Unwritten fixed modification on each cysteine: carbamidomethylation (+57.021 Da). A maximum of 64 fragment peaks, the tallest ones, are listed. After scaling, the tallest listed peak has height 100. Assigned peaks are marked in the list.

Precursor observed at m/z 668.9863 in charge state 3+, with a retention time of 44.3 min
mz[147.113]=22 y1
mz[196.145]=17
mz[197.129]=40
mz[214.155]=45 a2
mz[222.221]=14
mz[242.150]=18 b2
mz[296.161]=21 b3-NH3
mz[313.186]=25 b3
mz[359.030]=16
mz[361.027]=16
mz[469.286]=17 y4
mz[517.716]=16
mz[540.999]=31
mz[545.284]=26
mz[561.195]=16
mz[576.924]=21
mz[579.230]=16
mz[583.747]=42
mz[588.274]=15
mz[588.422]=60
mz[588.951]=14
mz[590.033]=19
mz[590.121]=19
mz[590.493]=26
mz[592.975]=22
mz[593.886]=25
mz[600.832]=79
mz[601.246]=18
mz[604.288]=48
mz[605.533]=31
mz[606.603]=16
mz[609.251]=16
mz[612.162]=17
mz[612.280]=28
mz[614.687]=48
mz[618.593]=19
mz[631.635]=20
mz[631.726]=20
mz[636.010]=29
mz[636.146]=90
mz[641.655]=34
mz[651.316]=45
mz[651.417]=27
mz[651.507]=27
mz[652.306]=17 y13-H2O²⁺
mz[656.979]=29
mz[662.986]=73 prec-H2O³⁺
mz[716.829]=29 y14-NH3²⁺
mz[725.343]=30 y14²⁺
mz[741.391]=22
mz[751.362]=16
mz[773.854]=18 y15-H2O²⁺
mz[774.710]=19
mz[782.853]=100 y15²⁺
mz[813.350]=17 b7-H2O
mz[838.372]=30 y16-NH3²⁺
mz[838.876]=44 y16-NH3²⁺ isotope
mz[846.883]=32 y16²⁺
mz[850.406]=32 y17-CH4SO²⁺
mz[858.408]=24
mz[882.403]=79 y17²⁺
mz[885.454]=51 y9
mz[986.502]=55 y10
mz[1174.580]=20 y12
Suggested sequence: QLAQDQM[Oxidation]STTGSNSAGHKK
Match confidence: 99%
Chemical formula: C79H133N27O32S
Error: +2.0 ppm
Explained intensity: 39%
Protein: Clustered mitochondria protein 1 (CLU1, Q03690)
Location: 1211-1229
Order not shown by the fragments: Q1-L2, Q6-M7, S8-T9, G11-A15, G16-K18

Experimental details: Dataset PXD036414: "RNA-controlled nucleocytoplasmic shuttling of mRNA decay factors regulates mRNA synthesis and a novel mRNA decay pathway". The sample material stems from Saccharomyces cerevisiae. Experimental condition: treatment: anti-FLAG pull-down (bait Xrn1-FLAG); extract: SDS-PAGE in-gel tryptic digest. The peptides come from proteins digested with trypsin. These are HCD spectra acquired on Q Exactive.